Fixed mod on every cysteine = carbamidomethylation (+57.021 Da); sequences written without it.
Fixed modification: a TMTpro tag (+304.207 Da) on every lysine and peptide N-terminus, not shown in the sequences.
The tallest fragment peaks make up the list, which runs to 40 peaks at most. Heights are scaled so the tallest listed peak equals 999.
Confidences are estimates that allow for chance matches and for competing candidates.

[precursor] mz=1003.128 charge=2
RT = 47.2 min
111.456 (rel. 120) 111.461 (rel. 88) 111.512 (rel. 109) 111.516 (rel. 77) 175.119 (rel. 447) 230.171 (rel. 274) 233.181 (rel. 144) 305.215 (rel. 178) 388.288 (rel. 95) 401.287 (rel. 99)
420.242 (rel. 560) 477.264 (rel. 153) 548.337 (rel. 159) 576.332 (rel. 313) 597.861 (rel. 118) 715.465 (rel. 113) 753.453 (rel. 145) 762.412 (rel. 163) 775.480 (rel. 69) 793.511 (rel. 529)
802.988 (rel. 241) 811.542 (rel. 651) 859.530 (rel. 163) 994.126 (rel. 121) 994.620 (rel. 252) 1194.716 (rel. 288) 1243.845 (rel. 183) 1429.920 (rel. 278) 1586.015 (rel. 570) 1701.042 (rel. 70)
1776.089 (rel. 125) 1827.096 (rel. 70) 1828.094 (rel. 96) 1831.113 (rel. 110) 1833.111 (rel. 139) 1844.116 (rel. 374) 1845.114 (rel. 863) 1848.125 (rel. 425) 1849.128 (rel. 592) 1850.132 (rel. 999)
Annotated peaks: 175.119: y1 +R, 401.287: y3 +IL, 811.542: y7, 1243.845: y8 +K, 1429.920: y9 +W, 715.465: y9 2+, 1586.015: y11 +GV, 793.511: y11 2+, 420.242: b1 +D, 477.264: b2 +G, 576.332: b3 +V, 762.412: b4 +W, 1194.716: b5 +K, 753.453: b8 2+ +PTL, 802.988: b9 2+ +V, 859.530: b10 2+ +I, 548.337: a3, 994.126: prec-H2O 2+, 994.620: prec-NH3 2+, 775.480: internal-GVWK, 305.215: cleaved tag
Peptide call: DGVWKPTLVILR
Posterior probability: 0.99
Mods: only the fixed ones; Formula: C82[13C]14H159N19[15N]4O22; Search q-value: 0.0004; Protein match: Actin-related protein 2/3 complex subunit 1A (ARPC1A, Q92747); Protein positions: 83-94; Stretches of unproven order: P6-L8

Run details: The biological source of the sample is Homo sapiens. Sample conditions: material: cells; health: childhood B cell precursor acute lymphoblastic leukemia; extract: soluble protein after heat treatment; fraction: 56. Proteolytic enzyme: trypsin. Instrument: Q Exactive HF; fragmentation: HCD.